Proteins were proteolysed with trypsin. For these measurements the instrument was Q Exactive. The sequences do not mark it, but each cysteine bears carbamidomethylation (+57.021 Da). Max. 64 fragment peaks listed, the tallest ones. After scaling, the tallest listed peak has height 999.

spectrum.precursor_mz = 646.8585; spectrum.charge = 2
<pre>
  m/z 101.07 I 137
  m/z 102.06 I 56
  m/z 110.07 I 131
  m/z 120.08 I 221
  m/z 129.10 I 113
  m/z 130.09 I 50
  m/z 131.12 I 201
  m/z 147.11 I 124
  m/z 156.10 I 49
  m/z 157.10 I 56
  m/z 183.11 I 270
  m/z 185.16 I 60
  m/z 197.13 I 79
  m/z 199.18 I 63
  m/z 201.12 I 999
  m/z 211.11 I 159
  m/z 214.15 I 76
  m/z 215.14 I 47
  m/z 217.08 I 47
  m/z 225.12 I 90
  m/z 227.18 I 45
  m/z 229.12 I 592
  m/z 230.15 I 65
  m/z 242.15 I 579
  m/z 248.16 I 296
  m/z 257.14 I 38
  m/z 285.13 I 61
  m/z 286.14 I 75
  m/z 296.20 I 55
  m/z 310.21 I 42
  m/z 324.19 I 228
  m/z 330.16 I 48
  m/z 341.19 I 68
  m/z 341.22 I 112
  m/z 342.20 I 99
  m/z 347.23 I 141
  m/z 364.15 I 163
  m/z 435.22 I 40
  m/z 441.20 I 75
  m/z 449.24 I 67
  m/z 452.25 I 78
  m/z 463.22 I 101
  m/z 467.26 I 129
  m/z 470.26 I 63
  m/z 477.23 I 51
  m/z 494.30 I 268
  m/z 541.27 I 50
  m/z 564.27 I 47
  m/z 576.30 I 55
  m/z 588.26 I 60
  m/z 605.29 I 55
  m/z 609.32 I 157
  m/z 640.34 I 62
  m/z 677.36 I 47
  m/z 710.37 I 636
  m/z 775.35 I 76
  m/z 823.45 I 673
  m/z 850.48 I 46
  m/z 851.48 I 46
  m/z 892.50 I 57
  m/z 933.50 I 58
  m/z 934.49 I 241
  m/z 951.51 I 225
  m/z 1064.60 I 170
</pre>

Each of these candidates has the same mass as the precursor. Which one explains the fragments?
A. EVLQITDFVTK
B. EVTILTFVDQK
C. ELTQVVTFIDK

The answer is EVLQITDFVTK, option A.

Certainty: 0.99
Ion assignments: y1 (147.11); y2 (248.16); y3 (347.23); y4 (494.30); y5 (609.32); y6 (710.37); y7 (823.45); y8 (951.51); y9 (1064.60); b2 (229.12); b3 (342.20); b4 (470.26); y1-H2O (129.10); y1-NH3 (130.09); y2-H2O (230.15); y8-H2O (933.50); y8-NH3 (934.49); y8-H2O++ (467.26); b2-H2O (211.11); b3-H2O (324.19); b4-H2O (452.25); a1 (102.06); a2 (201.12); int(IT-H2O) (197.13); int(LQ-CO) (214.15); int(IT) (215.14); int(TD) (217.08); int(LQ) (242.15); int(ITD) (330.16); int(VLQ) (341.22); int(TDF) (364.15); int(TDFV) (463.22); int(ITDF) (477.23); imm. Q (101.07); imm. F (120.08)
Probably mixed in: HFATFGNLSTNAAILGNPLVAEHGK, 4+, precursor 645.59. Ions: b2 (285.13); y3 (341.19); y5 (541.27); y6 (640.34); b7 (775.35); y8 (850.48)